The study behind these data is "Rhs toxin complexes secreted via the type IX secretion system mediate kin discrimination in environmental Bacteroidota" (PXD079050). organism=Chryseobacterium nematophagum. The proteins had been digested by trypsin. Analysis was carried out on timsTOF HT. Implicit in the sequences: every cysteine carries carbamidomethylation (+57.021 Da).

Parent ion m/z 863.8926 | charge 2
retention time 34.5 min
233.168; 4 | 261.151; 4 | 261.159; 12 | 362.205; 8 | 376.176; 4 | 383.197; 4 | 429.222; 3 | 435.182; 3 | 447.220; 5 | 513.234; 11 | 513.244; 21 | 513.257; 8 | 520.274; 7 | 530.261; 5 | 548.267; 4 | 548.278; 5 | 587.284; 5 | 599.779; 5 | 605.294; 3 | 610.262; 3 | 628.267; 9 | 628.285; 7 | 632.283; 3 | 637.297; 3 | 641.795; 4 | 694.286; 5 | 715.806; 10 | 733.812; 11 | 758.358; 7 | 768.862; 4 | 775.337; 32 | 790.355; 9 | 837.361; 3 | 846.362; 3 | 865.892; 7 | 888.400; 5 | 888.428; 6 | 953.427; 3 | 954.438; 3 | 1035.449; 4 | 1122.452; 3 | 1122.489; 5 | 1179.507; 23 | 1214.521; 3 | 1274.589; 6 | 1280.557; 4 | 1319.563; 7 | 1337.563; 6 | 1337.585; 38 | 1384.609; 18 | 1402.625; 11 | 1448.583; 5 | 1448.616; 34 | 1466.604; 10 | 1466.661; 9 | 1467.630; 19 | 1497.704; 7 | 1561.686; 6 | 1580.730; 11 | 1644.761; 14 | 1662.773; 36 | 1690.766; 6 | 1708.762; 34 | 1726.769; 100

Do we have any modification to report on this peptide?
Yes, report oxidation on M8.

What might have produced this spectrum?
#1 FLEGTGSM[Oxidation]IFDHDNK (99%)

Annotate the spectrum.
- y3, 376.176
- y4, 513.244
- y5, 628.267
- y6, 775.337
- y7, 888.428
- y8, 1035.449
- y9, 1122.489
- y10, 1179.507
- y11, 1280.557
- y12, 1337.585
- y14^2+, 790.355
- b2, 261.159
- b4, 447.220
- b5, 548.267
- b6, 605.294
- b11, 1214.521
- b13, 1466.604
- b13^2+, 733.812
- y5-H2O, 610.262
- y12-H2O, 1319.563
- y13-CH4SO, 1402.625
- y14-H2O, 1561.686
- y14-CH4SO^2+, 758.358
- b5-H2O, 530.261
- b6-H2O, 587.284
- b13-H2O, 1448.616
- a2, 233.168
- a3, 362.205
- a5, 520.274
- precursor, 1726.769

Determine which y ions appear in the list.
y3, y4, y5, y6, y7, y8, y9, y10, y11, y12 and y14.